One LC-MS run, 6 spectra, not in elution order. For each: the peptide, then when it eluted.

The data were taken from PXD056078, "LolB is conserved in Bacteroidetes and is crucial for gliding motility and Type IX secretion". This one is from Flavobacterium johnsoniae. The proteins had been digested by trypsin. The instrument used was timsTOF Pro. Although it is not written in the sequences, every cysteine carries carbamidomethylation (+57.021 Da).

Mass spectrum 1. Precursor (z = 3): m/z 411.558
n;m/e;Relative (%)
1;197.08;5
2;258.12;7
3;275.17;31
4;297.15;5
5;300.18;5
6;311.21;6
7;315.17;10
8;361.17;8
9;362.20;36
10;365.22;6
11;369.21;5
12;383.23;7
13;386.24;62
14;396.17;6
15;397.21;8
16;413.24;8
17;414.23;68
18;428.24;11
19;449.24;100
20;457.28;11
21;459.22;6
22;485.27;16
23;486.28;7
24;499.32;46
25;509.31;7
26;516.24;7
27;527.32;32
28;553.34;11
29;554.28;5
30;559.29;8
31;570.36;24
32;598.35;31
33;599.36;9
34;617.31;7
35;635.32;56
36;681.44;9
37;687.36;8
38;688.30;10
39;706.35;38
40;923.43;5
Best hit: KGEVIAWSSAGK - secure
What each peak is: 275.17: y3; 362.20: y4; 449.24: y5; 635.32: y6; 706.35: y7; 315.17: b3; 414.23: b4; 527.32: b5; 598.35: b6; 617.31: y6-H2O; 297.15: b3-H2O; 397.21: b4-NH3; 509.31: b5-H2O; 386.24: a4; 570.36: a6; 258.12: internal AW; 413.24: internal EVIA
Elution time: 23.0 minutes

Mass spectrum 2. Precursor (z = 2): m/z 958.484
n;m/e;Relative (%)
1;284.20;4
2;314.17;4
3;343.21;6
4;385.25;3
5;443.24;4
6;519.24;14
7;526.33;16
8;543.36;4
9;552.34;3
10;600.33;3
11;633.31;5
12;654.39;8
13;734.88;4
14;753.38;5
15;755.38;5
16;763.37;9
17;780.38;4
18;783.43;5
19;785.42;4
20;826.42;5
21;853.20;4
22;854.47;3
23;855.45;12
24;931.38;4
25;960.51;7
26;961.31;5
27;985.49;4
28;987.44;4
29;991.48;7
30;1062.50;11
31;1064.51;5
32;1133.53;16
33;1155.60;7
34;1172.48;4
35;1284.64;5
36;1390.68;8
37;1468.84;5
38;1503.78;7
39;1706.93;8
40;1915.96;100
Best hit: VIAELQEAADLMLAADDK - secure
What each peak is: 519.24: y5; 763.37: y7; 991.48: y9; 1062.50: y10; 1133.53: y11; 1390.68: y13; 284.20: b3; 526.33: b5; 654.39: b6; 783.43: b7; 854.47: b8; 1284.64: b12; 1915.96: p; 314.17: internal IAE
Elution time: 55.9 minutes

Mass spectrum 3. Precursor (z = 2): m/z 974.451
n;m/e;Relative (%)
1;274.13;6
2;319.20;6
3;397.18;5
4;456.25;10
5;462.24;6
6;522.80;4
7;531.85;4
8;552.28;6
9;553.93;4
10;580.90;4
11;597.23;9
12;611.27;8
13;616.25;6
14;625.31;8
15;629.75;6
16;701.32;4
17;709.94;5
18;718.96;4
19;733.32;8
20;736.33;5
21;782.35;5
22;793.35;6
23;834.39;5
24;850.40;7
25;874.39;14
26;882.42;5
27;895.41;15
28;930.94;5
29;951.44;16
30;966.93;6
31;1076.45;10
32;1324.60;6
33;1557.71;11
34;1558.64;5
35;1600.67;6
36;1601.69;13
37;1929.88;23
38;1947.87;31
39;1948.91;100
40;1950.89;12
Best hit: SLFNYGDISTCSFHATK - secure
What each peak is: 319.20: y3; 456.25: y4; 850.40: y7; 951.44: y8; 874.39: y15++; 930.94: y16++; 462.24: b4; 625.31: b5
Elution time: 38.2 minutes

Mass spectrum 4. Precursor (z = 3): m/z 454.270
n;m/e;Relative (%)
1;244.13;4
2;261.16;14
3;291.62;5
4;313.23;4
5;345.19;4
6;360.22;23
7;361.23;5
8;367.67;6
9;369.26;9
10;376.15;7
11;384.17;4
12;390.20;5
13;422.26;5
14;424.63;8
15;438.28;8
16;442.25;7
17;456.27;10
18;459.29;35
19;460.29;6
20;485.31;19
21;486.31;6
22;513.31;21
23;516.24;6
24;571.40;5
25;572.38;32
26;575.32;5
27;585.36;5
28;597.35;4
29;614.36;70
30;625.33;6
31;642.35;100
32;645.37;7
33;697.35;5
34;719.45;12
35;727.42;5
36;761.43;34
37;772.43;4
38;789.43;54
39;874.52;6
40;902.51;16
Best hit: RVLSGEFIVVNK - secure
What each peak is: 261.16: y2; 360.22: y3; 459.29: y4; 572.38: y5; 719.45: y6; 369.26: b3; 513.31: b5; 642.35: b6; 789.43: b7; 902.51: b8; 244.13: y2-NH3; 438.28: b4-H2O; 625.33: b6-NH3; 614.36: a6; 761.43: a7; 874.52: a8; 390.20: internal EFI
Elution time: 31.8 minutes

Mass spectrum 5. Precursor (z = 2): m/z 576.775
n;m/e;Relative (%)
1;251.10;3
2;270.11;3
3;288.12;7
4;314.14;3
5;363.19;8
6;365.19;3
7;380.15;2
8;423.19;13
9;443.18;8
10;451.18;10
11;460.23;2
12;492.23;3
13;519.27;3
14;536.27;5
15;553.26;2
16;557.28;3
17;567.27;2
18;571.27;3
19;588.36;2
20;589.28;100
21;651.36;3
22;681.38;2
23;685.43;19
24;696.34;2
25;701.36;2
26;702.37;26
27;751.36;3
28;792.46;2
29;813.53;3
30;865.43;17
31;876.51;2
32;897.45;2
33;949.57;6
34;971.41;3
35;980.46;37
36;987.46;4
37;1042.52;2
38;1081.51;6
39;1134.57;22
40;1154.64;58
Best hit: ATDYIPESEK - secure
What each peak is: 363.19: y3; 492.23: y4; 589.28: y5; 702.37: y6; 865.43: y7; 980.46: y8; 1081.51: y9; 288.12: b3; 451.18: b4; 571.27: y5-H2O; 270.11: b3-H2O; 423.19: a4; 314.14: internal PES; 380.15: internal TDY
Elution time: 19.4 minutes

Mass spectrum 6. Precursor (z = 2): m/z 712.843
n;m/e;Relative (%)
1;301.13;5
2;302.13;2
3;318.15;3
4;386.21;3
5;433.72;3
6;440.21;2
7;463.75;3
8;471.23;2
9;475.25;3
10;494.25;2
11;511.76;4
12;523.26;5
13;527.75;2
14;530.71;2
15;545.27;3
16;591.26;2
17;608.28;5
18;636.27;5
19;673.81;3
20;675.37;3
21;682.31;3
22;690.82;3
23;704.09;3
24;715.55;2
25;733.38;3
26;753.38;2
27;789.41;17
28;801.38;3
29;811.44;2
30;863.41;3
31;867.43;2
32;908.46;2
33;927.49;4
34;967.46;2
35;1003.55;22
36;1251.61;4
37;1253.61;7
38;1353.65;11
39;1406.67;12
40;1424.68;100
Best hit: ATYYHGGLSAQEK - secure
What each peak is: 475.25: y4; 675.37: y6; 789.41: y8; 545.27: y10++; 1353.65: y12; 636.27: b5; 863.41: b8; 386.21: y3-H2O; 908.46: y9-H2O; 318.15: b3-H2O; 608.28: a5; 1424.68: p
Elution time: 16.0 minutes